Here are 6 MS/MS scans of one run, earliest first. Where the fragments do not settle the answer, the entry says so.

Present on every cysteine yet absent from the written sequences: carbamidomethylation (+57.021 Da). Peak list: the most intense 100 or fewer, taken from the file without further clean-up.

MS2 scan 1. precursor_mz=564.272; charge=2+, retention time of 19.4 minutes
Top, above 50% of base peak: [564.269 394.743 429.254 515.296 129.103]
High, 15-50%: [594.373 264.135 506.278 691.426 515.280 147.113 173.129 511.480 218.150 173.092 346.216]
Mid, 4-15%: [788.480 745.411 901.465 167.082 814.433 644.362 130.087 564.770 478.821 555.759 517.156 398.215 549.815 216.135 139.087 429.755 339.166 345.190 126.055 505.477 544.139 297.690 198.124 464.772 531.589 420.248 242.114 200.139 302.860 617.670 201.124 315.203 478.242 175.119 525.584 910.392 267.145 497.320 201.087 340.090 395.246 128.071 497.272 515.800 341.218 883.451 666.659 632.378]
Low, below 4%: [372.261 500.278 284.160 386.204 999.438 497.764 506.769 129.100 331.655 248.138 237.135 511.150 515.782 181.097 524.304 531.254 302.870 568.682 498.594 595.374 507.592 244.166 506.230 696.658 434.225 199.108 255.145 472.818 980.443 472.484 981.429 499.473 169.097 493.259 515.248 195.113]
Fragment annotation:
129.103: y1-H2O
130.087: y1-NH3
147.113: y1
198.124: b2-H2O
199.108: b2-NH3
200.139: y2-H2O
201.124: y2-NH3
216.135: b2
218.150: y2
386.204: b4-H3PO4
434.225: y4
515.280: precursor-H3PO4++
515.782: precursor-H3PO4++ isotope
555.759: precursor-NH3++
564.269: precursor++
564.770: precursor++ isotope
644.362: y6
745.411: y7
814.433: y8-H3PO4
883.451: b9-H3PO4
901.465: y9-H3PO4
910.392: b8
981.429: b9
999.438: y9
Best match: KSS[+79.9663]TPLSEAK
Reliability: 95%
Also possible: n/a

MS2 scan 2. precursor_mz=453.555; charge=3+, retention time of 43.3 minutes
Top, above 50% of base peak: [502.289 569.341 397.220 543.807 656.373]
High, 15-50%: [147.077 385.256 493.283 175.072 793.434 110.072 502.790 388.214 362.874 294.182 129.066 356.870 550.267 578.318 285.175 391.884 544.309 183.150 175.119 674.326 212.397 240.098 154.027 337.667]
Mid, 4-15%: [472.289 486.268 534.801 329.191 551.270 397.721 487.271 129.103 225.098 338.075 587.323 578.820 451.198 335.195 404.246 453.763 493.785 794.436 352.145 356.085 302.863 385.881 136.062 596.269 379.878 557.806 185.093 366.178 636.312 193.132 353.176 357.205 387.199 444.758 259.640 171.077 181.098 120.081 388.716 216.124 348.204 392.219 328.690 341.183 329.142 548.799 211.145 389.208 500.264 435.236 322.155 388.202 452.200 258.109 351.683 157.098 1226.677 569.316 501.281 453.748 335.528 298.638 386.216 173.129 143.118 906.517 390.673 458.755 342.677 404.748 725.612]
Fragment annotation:
110.072: immonium H
147.077: a2
157.098: internal-SP-CO
175.072: b2
175.119: y1
183.150: internal-PL-CO
185.093: internal-SP
193.132: y3++
211.145: internal-PL
225.098: internal-HS
258.109: b3-H3PO4
285.175: y5++
328.690: y6++
335.195: y9+++
335.528: y9+++ isotope
338.075: b3-H2O
348.204: internal-PLH
352.145: b6++
356.085: b3
385.256: y3
388.214: y7-H2O++
388.716: y7-H2O++ isotope
397.220: y7++
397.721: y7++ isotope
435.236: internal-PLHS
444.758: y8-H2O++
472.289: y4
493.283: y9-H2O++
493.785: y9-H2O++ isotope
502.289: y9++
502.790: y9++ isotope
543.807: y10-H3PO4++
544.309: y10-H3PO4++ isotope
569.341: y5
587.323: y11-H3PO4++
636.312: y11++
656.373: y6
793.434: y7
794.436: y7 isotope
906.517: y8
Best match: SST[+79.9663]PLHSPSPIR
Reliability: 98%
Also possible: n/a

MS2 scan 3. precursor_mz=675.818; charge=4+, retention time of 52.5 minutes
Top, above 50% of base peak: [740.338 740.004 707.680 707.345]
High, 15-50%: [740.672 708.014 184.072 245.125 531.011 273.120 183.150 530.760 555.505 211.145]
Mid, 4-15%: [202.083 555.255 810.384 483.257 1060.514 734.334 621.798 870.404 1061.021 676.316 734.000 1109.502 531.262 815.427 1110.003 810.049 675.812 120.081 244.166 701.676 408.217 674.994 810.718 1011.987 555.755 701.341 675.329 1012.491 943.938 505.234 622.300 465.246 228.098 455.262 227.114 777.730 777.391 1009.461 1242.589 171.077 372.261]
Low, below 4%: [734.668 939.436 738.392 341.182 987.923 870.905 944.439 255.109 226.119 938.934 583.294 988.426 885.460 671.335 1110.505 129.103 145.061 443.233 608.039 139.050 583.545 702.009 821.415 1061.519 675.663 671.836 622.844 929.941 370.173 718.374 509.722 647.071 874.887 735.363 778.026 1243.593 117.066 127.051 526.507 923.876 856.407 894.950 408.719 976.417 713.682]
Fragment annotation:
117.066: a2
120.081: immonium F
127.051: b2-H2O
129.103: y1-H2O
145.061: b2
183.150: internal-PL-CO
184.072: b3-H2O
202.083: b3
211.145: internal-PL
226.119: internal-GAP
244.166: y2
245.125: a4
255.109: b4-H2O
273.120: b4
341.182: internal-DKP
370.173: b5
372.261: y3
443.233: y8++
455.262: a6
465.246: b6-H2O
483.257: b6
621.798: y13++
622.300: y13++ isotope
671.335: y14++
671.836: y14++ isotope
735.363: y15++
738.392: y7
740.004: y22+++
740.338: y22+++ isotope
740.672: y22+++ 2nd isotope
810.049: y24+++
810.384: y24+++ isotope
810.718: y24+++ 2nd isotope
821.415: b10
885.460: y8
1011.987: y21-H3PO4++
1012.491: y21-H3PO4++ isotope
1060.514: y22-H3PO4++
1061.021: y22-H3PO4++ isotope
1061.519: y22-H3PO4++ 2nd isotope
1109.502: y22++
1110.003: y22++ isotope
1110.505: y22++ 2nd isotope
1242.589: y13
1243.593: y13 isotope
Best match: GSGAPLPPSGS[+79.9663]KDQVGGGGEFGGHDKPK
Reliability: 75%
Also possible: GSGAPLPPS[+79.9663]GSKDQVGGGGEFGGHDKPK (confidence 25%)
These differ only in where the modification sits.

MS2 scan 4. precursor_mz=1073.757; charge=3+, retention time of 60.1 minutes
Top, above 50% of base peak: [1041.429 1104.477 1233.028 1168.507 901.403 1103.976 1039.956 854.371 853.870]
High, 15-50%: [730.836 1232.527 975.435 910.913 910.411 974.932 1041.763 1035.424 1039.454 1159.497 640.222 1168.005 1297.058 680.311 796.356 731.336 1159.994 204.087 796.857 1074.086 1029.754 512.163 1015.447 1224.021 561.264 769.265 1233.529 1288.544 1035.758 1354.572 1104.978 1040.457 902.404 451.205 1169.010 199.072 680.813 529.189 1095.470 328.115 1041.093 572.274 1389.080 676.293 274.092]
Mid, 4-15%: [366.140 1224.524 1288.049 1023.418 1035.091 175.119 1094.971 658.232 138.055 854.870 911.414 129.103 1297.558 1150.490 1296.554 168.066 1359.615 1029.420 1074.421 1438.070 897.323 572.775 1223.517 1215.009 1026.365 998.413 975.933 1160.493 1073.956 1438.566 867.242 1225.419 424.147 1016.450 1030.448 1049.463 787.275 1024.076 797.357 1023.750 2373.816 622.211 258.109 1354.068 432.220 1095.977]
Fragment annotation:
175.119: y1
199.072: b2-H2O
258.109: internal-QE
328.115: b3-H2O
432.220: y3
451.205: y7++
561.264: y4
572.274: y9++
572.775: y9++ isotope
658.232: b6-H3PO4
676.293: y5
680.311: y11++
680.813: y11++ isotope
730.836: y12++
731.336: y12++ isotope
787.275: b7-H3PO4
796.356: y13++
796.857: y13++ isotope
797.357: y13++ 2nd isotope
853.870: y14++
854.371: y14++ isotope
854.870: y14++ 2nd isotope
867.242: b7-H2O
901.403: y7
902.404: y7 isotope
910.411: y15++
910.913: y15++ isotope
911.414: y15++ 2nd isotope
974.932: y16++
975.435: y16++ isotope
975.933: y16++ 2nd isotope
998.413: y8-NH3
1015.447: y8
1016.450: y8 isotope
1030.448: y17-H2O++
1039.454: y17++
1039.956: y17++ isotope
1040.457: y17++ 2nd isotope
1041.093: precursor-H3PO4+++
1094.971: y18-H2O++
1095.470: y18-H2O++ isotope
1095.977: y18-H2O++ 2nd isotope
1103.976: y18++
1104.477: y18++ isotope
1104.978: y18++ 2nd isotope
1159.497: y19-NH3++
1159.994: y19-NH3++ isotope
1160.493: y19-NH3++ 2nd isotope
1168.005: y19++
1168.507: y19++ isotope
1169.010: y19++ 2nd isotope
1224.021: y20-NH3++
1224.524: y20-NH3++ isotope
1232.527: y20++
1233.028: y20++ isotope
1233.529: y20++ 2nd isotope
1288.049: y21-NH3++
1288.544: y21-NH3++ isotope
1296.554: y21++
1297.058: y21++ isotope
1297.558: y21++ 2nd isotope
1354.068: y22++
1354.572: y22++ isotope
1359.615: y11
Best match: ESES[+79.9663]DQEQEEEIDMTSEKNPQDEQER
Reliability: 80%
Also possible: ES[+79.9663]ESDQEQEEEIDMTSEKNPQDEQER (confidence 20%)
These differ only in where the modification sits.

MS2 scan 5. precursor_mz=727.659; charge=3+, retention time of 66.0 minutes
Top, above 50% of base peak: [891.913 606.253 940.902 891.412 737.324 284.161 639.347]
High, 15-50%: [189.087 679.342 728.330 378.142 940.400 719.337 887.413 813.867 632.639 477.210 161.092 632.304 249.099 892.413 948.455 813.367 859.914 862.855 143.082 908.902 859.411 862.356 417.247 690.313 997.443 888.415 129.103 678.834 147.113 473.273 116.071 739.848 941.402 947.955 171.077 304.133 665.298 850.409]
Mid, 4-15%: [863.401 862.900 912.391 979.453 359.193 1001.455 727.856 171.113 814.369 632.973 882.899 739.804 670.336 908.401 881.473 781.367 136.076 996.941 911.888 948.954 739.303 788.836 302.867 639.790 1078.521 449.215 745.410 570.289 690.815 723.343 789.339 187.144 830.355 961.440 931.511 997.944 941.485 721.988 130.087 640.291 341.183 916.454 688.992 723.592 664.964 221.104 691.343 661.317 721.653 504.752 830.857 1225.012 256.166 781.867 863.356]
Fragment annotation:
129.103: y1-H2O
130.087: y1-NH3
147.113: y1
161.092: a2
171.077: b2-H2O
189.087: b2
284.161: b3-H2O
304.133: internal-GVM[+15.9949]
341.183: b4-H2O
359.193: b4
417.247: y4
639.790: y12-H3PO4++
640.291: y12-H3PO4++ isotope
661.317: y6
664.964: y18+++
665.298: y18+++ isotope
690.313: y13-H3PO4++
690.815: y13-H3PO4++ isotope
721.653: precursor-H2O+++
721.988: precursor-H2O+++ isotope
739.303: y13++
739.804: y13++ isotope
739.848: y14-H3PO4++
788.836: y14++
789.339: y14++ isotope
813.367: y15-H3PO4++
813.867: y15-H3PO4++ isotope
814.369: y15-H3PO4++ 2nd isotope
830.355: y15-CH4SO++
830.857: y15-CH4SO++ isotope
862.356: y15++
862.855: y15++ isotope
862.900: y16-H3PO4++
863.356: y15++ 2nd isotope
863.401: y16-H3PO4++ isotope
887.413: y8
888.415: y8 isotope
891.412: y17-H3PO4++
891.913: y17-H3PO4++ isotope
892.413: y17-H3PO4++ 2nd isotope
908.401: y17-CH4SO++
908.902: y17-CH4SO++ isotope
911.888: y16++
912.391: y16++ isotope
940.400: y17++
940.902: y17++ isotope
941.402: y17++ 2nd isotope
947.955: y18-H3PO4++
948.455: y18-H3PO4++ isotope
948.954: y18-H3PO4++ 2nd isotope
979.453: b10-CH4SO
996.941: y18++
997.443: y18++ isotope
997.944: y18++ 2nd isotope
1001.455: y9
Best match: STIGVM[+15.9949]VTAS[+79.9663]HNPEEDNGVK
Reliability: 85%
Also possible: STIGVM[+15.9949]VT[+79.9663]ASHNPEEDNGVK (confidence 15%)
These differ only in where the modification sits.

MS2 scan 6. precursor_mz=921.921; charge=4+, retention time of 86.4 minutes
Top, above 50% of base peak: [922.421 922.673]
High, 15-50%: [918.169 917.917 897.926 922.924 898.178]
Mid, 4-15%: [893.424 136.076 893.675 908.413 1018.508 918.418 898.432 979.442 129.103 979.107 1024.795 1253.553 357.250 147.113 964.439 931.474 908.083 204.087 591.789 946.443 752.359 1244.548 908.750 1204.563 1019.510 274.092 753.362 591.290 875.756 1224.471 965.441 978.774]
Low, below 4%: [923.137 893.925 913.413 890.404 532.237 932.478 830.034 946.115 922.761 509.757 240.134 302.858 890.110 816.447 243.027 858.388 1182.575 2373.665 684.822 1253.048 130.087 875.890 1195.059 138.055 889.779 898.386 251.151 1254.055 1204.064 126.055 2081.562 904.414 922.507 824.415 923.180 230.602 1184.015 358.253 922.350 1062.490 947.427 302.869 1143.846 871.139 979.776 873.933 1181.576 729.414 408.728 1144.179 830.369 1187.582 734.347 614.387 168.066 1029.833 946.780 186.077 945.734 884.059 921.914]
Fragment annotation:
129.103: y1-H2O
130.087: y1-NH3
136.076: immonium Y
147.113: y1
240.134: b2-H2O
357.250: y3
358.253: y3 isotope
408.728: y7++
509.757: y9++
591.290: y10++
591.789: y10++ isotope
614.387: y5
729.414: y6
734.347: b6-H2O
752.359: b6
753.362: b6 isotope
816.447: y7
904.414: b15-H2O++
921.914: precursor++++
931.474: y8
932.478: y8 isotope
964.439: b8
965.441: b8 isotope
1018.508: y9
1019.510: y9 isotope
1181.576: y10
1182.575: y10 isotope
Best match: EKEDLHPDPEIQS[+79.9663]VKDETFGEYSDSDEKPLK
Reliability: 70%
Also possible: EKEDLHPDPEIQSVKDET[+79.9663]FGEYSDSDEKPLK (confidence 20%)
These differ only in where the modification sits.

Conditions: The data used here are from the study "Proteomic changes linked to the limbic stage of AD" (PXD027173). This one is from Homo sapiens. Conditions of this sample: material: brain tissue, entorhinal cortex; clinical group: Alzheimer's disease (Braak stage III-IV); extract: Fe(III)-IMAC phosphopeptide enrichment. The protease here was trypsin. Instrument: Q Exactive HF; fragmentation: HCD.